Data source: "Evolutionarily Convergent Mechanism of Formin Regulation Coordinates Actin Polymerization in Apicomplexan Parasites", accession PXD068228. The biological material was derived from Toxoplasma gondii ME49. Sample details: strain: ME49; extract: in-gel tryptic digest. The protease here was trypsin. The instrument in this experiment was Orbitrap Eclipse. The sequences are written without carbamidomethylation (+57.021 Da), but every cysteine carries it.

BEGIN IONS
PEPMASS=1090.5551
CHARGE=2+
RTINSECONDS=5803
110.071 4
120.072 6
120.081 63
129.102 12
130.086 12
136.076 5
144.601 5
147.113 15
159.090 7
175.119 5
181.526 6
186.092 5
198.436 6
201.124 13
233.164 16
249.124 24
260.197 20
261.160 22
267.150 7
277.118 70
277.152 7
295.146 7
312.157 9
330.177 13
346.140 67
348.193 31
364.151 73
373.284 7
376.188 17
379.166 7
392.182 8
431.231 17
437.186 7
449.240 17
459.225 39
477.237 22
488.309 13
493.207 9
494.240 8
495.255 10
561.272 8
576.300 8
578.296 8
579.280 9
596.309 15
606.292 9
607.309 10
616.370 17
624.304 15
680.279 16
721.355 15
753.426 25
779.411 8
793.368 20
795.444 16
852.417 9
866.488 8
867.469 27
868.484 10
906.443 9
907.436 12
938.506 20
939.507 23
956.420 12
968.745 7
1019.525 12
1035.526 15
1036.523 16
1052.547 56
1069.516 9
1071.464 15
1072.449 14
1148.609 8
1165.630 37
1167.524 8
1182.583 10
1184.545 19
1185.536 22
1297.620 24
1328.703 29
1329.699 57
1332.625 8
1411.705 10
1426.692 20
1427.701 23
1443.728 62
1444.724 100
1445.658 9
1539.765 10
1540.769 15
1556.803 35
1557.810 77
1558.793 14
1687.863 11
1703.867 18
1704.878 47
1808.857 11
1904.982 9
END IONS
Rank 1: FESLFIDYINANHQDILK
Confidence in the match: 0.99
Alternatives: -
Elemental formula: C101H150N24O30 | Monoisotopic mass: 2179.0950 Da | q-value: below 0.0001 | From protein: ATP synthase subunit alpha (TGME49_204400, S8F8X7) | Location: 516-533 | Protein's organism: Toxoplasma gondii | Observed mass: 2179.096 Da
Annotation: y1 147.113, y2 260.197, y3 373.284, y4 488.309, y5 616.370, y6 753.426, y7 867.469, y8 938.506, y9 1052.547, y10 1165.630, y11 1328.703, y12 1443.728, y13 1556.803, y14 1703.867, b2 277.118, b3 364.151, b4 477.237, b5 624.304, b7 852.417, b12 1427.701, y1-18 129.102, y1-17 130.086, y9-17 1035.526, y10-17 1148.609, y12-17 1426.692, y13-17 1539.765, b3-18 346.140, b4-18 459.225, b5-18 606.292, a2 249.124, a4 449.240, a5 596.309, internal SL 201.124, internal LF-28 233.164, internal LF 261.160, internal SLF 348.193, internal FID 376.188, internal IDY 392.182, internal HQDI 494.240, immonium H 110.071, immonium F 120.081, immonium Y 136.076, y8 13C 939.507, y9-17 13C 1036.523, y12 13C 1444.724, y13-17 13C 1540.769